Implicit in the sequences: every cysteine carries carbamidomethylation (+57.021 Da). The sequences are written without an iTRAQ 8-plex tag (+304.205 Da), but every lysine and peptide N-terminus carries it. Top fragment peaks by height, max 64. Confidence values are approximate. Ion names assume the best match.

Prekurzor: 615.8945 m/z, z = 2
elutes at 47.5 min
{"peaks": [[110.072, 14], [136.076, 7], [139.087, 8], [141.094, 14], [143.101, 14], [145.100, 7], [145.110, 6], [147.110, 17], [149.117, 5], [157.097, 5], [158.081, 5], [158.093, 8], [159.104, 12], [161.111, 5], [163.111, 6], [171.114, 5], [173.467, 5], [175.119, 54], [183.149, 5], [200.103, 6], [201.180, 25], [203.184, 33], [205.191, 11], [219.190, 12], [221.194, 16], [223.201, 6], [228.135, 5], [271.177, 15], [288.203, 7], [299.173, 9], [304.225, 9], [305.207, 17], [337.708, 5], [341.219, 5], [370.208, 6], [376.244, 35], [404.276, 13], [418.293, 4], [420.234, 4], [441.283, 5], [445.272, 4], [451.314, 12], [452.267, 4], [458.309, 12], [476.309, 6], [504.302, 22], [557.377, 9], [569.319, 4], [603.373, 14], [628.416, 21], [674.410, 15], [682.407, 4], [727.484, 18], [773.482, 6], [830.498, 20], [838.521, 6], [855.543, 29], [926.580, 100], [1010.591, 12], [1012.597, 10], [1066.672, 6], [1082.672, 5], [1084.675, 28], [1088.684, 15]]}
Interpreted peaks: y1 +R 175.119 | y2 +L 288.203 | y4 +GI 458.309 | y5 +V 557.377 | y6 +A 628.416 | y7 +V 727.484 | y8 +Q 855.543 | b1 +A 376.244 | b2 +Q 504.302 | b3 +V 603.373 | b4 +A 674.410 | b5 +V 773.482 | b6 +G 830.498 | y1-NH3 158.093 | y2-NH3 271.177 | y4-NH3 441.283 | y8-NH3 838.521 | a2 476.309 | int VG 157.097 | int VA 171.114 | int QV 228.135 | int QVA 299.173 | int AVGI 341.219
Best hit: AQVAVGILR (confidence 0.99)
PTMs: only the fixed ones; Calculated monoisotopic mass: 1229.7763 Da; Mass error: -1.5 ppm; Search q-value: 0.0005; Measured neutral mass: 1229.774 Da; Termini: one end was not made by the enzyme

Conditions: Origin (species): Sus scrofa domesticus. Sample conditions: run type: fraction series; strain: Duroc x Landrace x Large White crossbred; material: longissimus dorsi skeletal muscle; multiplexed diets: control (1.31% lysine), lysine deficiency (0.83% lysine), lysine rescue, pooled reference; fraction: 12. Peptides were generated by digestion with trypsin. Mass spectrometer Orbitrap Fusion, fragmentation HCD.